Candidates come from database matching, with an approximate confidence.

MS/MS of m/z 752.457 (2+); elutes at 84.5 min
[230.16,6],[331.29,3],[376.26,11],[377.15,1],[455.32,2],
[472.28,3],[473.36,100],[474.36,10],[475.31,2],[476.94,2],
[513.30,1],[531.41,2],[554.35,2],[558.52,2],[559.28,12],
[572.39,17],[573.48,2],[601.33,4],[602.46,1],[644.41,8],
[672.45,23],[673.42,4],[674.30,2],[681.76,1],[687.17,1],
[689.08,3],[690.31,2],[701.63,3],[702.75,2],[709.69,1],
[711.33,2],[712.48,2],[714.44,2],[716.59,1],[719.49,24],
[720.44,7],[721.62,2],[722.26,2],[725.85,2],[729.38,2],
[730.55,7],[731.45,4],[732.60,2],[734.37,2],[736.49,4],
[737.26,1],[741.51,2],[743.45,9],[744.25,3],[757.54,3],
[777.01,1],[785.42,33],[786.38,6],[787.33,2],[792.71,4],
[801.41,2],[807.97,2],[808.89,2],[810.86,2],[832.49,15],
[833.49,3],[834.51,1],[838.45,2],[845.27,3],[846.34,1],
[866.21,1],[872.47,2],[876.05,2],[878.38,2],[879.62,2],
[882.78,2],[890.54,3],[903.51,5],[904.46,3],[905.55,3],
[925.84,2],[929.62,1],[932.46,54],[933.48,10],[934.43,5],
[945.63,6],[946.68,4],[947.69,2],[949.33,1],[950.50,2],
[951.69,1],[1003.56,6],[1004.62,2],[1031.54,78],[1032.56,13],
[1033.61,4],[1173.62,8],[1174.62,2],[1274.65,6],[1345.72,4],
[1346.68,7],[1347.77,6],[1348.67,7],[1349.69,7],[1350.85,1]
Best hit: (tmt)-TC(nem)ILFVPK(tmt) [very strong, 99%]
PTMs: a TMT 6/10/11-plex tag on the N-terminus, N-ethylmaleimide on C2 and a TMT 6/10/11-plex tag on K8
Molecular formula: C66[13C]8H120N12[15N]2O16S
Share of listed intensity explained: 72%
Bond coverage: 7 of 7
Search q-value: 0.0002
Protein: E3 ubiquitin-protein ligase DTX3L (Dtx3l, Q3UIR3)
Protein's organism: Mus musculus
Neutral mass: 1502.899 Da
Residues whose order the peaks leave open: none
Marked peaks:
331.29 → b1
376.26 → y1
377.15 → y1 13C
455.32 → y2-H2O
473.36 → y2
474.36 → y2 13C
559.28 → b2
572.39 → y3
573.48 → y3 13C
644.41 → a3
672.45 → b3
673.42 → b3 13C
719.49 → y4
720.44 → y4 13C
743.45 → parent-H2O^2
785.42 → b4
786.38 → b4 13C
832.49 → y5
833.49 → y5 13C
932.46 → b5
933.48 → b5 13C
945.63 → y6
946.68 → y6 13C
1003.56 → a6
1031.54 → b6
1032.56 → b6 13C
1173.62 → y7
1174.62 → y7 13C

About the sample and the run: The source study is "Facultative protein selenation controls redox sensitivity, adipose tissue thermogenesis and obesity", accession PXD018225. Material from Mus musculus was analysed. Cleaved with trypsin. Acquisition: CID on LTQ Orbitrap Velos. Fragment m/z values are accurate only to about 0.5.